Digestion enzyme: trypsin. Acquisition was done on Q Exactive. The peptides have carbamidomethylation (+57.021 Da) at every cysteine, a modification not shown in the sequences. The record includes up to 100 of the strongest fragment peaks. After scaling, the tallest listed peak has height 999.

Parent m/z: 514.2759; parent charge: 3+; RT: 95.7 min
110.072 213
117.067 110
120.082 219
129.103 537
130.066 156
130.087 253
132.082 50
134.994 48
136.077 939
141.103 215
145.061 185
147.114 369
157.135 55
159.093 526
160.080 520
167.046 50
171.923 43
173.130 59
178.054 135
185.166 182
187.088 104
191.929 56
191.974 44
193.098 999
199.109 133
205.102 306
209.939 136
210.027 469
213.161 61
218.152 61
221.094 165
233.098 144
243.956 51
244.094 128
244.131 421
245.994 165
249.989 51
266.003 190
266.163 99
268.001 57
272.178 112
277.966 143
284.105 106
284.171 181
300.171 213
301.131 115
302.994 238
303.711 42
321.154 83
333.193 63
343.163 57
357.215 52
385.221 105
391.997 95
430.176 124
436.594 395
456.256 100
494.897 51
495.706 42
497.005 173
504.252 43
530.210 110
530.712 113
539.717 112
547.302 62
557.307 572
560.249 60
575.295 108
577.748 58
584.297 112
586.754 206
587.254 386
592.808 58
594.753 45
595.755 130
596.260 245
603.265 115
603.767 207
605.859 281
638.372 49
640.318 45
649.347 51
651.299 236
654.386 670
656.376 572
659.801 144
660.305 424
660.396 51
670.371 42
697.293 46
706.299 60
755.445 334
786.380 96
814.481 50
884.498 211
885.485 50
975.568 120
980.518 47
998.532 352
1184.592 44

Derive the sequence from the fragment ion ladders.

The precursor m/z of 514.2759 at charge 3+ translates to a neutral mass of 1539.806 Da.

y ladder, starting at 19.018 for water plus a proton, read from the C-terminus:
y1 147.114: +128.096 = K
y2 284.171: +137.057 = H
y3 385.221: +101.050 = T
y4 456.256: +71.035 = A
y5 557.307: +101.051 = T
y6 656.376: +99.069 = V
y7 755.445: +99.069 = V
y9 998.532: +243.087 = possibly D + Q, or E + N, or G + W (order not shown)
Last y ion to whole peptide (MH+): 542.28 = a gap (residues unknown)

b ions read from the N-terminal end; the starting point is a proton (1.007):
b2 145.061: +144.054 = possibly G + S (order not shown)
b3 244.131: +99.070 = V
b4 357.215: +113.084 = L/I
b(n) 786.380: +429.165 = a gap (residues unknown)

Joining the ladders at b 357.215 and y 998.532: 186.07 = W

Putting the steps together: (144.054 Da)VLW(243.087 Da)VVTATHK. This is not a full sequence. Any L could be I.

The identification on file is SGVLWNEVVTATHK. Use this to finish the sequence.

144.054 = SG (calculated 144.053)
243.087 = NE (calculated 243.086)
Calculated mass 1539.805 Da; observed 1539.806 Da.

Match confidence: firm, 99%
Marked peaks: y_5 557.307 | y_6 656.376 | y_1-H2O 129.103 | imm W 159.093 | b_3 244.131 | y_1 147.114 | y_9 998.532 | y_7 755.445 | y_1-NH3 130.087 | imm H 110.072 | b_2 145.061 | y_2 284.171 | int WNE 430.176 | y_10-NH3++ 584.297 | a_2 117.067 | y_3 385.221 | y_4 456.256 | y_2-H2O 266.163 | b_7 786.380 | y_10++ 592.808 | int NEV 343.163 | b_4 357.215 | y_11++ 649.347 | y_9-H2O 980.518 | b_6-NH3 640.318